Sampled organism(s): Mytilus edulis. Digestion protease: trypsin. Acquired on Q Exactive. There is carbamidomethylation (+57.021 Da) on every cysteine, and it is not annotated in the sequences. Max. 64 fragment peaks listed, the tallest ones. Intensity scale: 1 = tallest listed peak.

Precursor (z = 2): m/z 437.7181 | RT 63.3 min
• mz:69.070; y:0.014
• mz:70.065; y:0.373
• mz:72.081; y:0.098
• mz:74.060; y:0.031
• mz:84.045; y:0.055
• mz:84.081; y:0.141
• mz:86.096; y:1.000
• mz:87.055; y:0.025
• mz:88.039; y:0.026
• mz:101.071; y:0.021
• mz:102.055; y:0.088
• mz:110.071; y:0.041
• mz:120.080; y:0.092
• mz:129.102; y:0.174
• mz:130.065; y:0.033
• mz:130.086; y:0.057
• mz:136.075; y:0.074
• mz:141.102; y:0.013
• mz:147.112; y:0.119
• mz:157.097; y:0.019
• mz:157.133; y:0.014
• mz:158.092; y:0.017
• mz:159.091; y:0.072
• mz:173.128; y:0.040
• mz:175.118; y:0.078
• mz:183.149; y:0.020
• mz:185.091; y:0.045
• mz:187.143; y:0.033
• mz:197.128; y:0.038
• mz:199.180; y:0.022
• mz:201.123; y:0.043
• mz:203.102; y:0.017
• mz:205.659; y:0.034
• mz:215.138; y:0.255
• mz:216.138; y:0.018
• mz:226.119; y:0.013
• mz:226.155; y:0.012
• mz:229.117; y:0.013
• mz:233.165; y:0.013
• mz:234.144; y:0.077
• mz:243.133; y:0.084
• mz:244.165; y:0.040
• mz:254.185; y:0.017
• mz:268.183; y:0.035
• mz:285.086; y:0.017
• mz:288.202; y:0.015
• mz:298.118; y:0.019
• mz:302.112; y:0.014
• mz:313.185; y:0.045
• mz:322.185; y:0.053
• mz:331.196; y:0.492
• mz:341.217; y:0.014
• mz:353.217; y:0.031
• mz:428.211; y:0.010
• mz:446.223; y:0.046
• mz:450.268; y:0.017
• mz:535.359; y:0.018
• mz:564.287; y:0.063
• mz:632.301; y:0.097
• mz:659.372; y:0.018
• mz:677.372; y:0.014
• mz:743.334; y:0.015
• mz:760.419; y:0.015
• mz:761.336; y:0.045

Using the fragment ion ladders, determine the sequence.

Neutral precursor mass: 873.422 Da, from m/z 437.7181 at charge 2+.

y series read C-terminus first; origin at water plus a proton (19.018):
y1 147.112: +128.094 = K
y2 234.144: +87.032 = S
y3 331.196: +97.052 = P
y4 446.223: +115.027 = D
y5 632.301: +186.078 = W
y6 761.336: +129.035 = E
From: last y ion; to: whole peptide (MH+); difference: 113.09 = L/I

The peptide that matches is LEWDPSK, with a calculated mass of 873.423 Da. Note that the steps do not separate L from I.

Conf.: 0.99
What each peak is:
86.096: Imm-L/I
331.196: y3
70.065: Imm-P
215.138: a2
129.102: y1-H2O
84.081: Imm-K-NH3
147.112: y1
632.301: y5
102.055: Imm-E
243.133: b2
234.144: y2
159.091: Imm-W
130.086: y1-NH3
84.045: Imm-E-H2O
446.223: y4
313.185: y3-H2O
761.336: y6
185.091: internal PS
88.039: Imm-D
157.097: internal PS-CO
743.334: y6-H2O
302.112: internal WD
428.211: y4-H2O